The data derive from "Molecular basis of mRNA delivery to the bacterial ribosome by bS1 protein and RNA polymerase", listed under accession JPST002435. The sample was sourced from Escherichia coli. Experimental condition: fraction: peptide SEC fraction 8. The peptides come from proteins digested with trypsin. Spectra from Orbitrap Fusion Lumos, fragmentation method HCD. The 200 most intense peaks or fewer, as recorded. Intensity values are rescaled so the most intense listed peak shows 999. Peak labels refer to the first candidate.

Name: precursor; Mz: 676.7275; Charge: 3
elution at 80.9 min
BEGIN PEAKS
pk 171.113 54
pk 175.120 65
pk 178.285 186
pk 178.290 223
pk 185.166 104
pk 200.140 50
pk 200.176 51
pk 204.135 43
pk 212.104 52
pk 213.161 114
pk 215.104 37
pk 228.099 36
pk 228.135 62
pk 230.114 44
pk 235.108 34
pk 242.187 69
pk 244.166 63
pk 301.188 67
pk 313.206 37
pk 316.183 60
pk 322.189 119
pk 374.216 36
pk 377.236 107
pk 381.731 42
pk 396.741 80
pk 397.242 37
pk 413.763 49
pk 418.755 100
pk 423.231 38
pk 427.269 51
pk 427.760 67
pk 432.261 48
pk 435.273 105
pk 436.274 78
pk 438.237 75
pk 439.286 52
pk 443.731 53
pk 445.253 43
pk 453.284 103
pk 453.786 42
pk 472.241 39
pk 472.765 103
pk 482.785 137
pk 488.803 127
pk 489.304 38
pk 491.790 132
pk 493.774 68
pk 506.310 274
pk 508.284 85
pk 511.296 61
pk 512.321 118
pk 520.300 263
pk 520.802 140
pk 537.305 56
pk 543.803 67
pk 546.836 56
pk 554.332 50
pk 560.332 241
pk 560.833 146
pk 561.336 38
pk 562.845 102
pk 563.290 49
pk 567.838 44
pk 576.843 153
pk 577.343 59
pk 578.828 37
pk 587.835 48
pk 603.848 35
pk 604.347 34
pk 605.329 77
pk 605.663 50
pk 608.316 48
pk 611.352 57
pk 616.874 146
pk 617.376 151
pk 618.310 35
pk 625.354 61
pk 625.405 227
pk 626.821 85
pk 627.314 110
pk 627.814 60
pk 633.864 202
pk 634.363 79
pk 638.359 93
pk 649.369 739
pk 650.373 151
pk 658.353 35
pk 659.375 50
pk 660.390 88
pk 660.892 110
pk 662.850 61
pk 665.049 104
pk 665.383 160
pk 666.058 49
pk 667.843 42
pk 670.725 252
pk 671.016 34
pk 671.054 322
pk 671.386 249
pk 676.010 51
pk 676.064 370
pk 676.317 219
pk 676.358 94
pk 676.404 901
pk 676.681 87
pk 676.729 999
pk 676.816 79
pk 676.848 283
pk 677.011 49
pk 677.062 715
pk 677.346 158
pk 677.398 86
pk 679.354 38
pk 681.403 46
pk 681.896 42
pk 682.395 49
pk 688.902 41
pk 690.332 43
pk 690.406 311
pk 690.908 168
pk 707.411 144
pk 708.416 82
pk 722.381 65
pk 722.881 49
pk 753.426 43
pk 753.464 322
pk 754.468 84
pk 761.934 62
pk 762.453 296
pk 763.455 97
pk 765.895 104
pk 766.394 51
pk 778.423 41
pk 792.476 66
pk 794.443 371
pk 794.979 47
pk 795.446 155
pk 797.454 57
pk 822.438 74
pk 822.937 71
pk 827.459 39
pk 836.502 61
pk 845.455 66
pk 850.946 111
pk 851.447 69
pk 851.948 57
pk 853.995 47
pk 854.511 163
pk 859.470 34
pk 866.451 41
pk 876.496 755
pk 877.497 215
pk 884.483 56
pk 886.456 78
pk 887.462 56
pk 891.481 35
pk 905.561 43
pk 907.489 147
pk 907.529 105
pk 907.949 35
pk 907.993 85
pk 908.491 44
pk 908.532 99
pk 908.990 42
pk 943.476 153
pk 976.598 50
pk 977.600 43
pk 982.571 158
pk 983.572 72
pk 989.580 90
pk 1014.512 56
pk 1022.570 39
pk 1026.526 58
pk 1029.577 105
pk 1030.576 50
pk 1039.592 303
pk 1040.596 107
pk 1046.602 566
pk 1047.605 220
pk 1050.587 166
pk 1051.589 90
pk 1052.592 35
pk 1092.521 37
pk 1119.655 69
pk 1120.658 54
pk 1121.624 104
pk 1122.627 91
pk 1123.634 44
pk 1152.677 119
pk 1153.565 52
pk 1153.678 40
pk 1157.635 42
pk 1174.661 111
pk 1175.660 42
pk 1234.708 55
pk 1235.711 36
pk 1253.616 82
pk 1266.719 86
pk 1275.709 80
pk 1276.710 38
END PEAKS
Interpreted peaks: y1 +R (175.120) | y2 +F (322.189) | y3 +L (435.273) | y4 +A (506.310) | y5 +E[Methyl] (649.369) | y6 +I (762.453) | y6 2+ (381.731) | y7 +N (876.496) | y8 +L (989.580) | y9 +G (1046.602) | y10 +Q (1174.661) | y10 2+ (587.835) | y11 +T (1275.709) | y11 2+ (638.359) | b4 (512.321) | b5 +L (625.405) | b5 2+ (313.206) | b6 +Q (753.464) | b6 2+ (377.236) | b7 +T (854.511) | b7 2+ (427.760) | b8 +Q (982.571) | b8 2+ (491.790) | b9 +G (1039.592) | b9 2+ (520.300) | b10 +L (1152.677) | b10 2+ (576.843) | b11 +N (1266.719) | b11 2+ (633.864) | b12 2+ +I (690.406) | b13 2+ +E[Methyl] (761.934) | b14 2+ +A (797.454) | b15 2+ +L (853.995) | y5-H2O 2+ (316.183) | y7-NH3 (859.470) | y9-NH3 (1029.577) | y10-NH3 (1157.635) | y10-H2O 2+ (578.828) | b7-H2O (836.502) | b7-H2O 2+ (418.755) | b8-H2O 2+ (482.785) | b9-NH3 (1022.570) | b9-H2O 2+ (511.296) | b10-H2O 2+ (567.838) | b11-NH3 2+ (625.354) | b12-H2O 2+ (681.403) | b13-NH3 2+ (753.426) | precursor-H2O 3+ (670.725) | precursor 3+ (676.729) | int. GL (171.113) | int. LN-CO (200.140) | int. QT-H2O (212.104) | int. E[Methyl]A (215.104) | int. LN (228.135) | int. QT (230.114) | b9 2+ M+1 (520.802) | b10 2+ M+1 (577.343) | b11 2+ M+1 (634.363) | y5 M+1 (650.373) | precursor-H2O 3+ M+1 (671.054) | precursor-H2O 3+ M+2 (671.386) | b12 2+ M+1 (690.908) | b6 M+1 (754.468) | y6 M+1 (763.455) | y7 M+1 (877.497) | b8 M+1 (983.572) | y9-NH3 M+1 (1030.576) | b9 M+1 (1040.596) | y9 M+1 (1047.605) | b10 M+1 (1153.678) | y10 M+1 (1175.660) | y11 M+1 (1276.710)
Best candidate: LREILQTQGLNIE[Methyl]ALFR (prob. 90%)
PTMs: methylation on E13
Chemical formula: C91H154N26O26
Theoretical neutral mass: 2027.1528 Da
Precursor mass error: +3.9 ppm
Species: Escherichia coli
Neutral mass: 2027.161 Da
Order taken from the database: L1-I4